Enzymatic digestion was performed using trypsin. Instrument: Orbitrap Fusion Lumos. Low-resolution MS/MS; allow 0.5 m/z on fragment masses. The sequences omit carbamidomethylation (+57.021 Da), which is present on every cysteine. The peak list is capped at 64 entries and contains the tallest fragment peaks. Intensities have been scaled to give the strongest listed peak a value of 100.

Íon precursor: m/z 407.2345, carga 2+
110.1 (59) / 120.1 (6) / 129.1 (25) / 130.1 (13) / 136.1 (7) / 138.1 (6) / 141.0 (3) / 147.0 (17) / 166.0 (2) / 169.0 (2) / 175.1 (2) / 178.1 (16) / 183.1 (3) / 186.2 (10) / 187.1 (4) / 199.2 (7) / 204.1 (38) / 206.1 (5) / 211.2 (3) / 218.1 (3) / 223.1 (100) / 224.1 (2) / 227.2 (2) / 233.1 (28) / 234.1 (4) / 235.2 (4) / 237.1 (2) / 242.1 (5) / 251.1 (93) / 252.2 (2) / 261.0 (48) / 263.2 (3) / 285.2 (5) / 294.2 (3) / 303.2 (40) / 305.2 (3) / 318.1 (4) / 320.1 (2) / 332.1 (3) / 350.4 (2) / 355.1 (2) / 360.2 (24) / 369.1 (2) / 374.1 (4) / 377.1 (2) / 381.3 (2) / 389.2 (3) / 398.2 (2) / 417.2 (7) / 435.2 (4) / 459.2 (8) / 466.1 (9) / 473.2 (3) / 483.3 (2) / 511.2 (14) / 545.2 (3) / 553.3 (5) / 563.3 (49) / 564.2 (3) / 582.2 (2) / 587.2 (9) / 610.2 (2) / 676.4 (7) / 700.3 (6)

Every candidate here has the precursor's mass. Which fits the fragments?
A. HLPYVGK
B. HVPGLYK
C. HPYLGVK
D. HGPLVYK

HLPYVGK, listed as A.

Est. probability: 0.99
Interpreted peaks:
147.0	y_1
204.1	y_2
303.2	y_3
466.1	y_4
563.3	y_5
676.4	y_6
251.1	b_2
511.2	b_4
129.1	y_1-H2O
186.2	y_2-H2O
285.2	y_3-H2O
233.1	b_2-H2O
223.1	a_2
320.1	a_3
136.1	imm(Y)
564.2	y_5 13C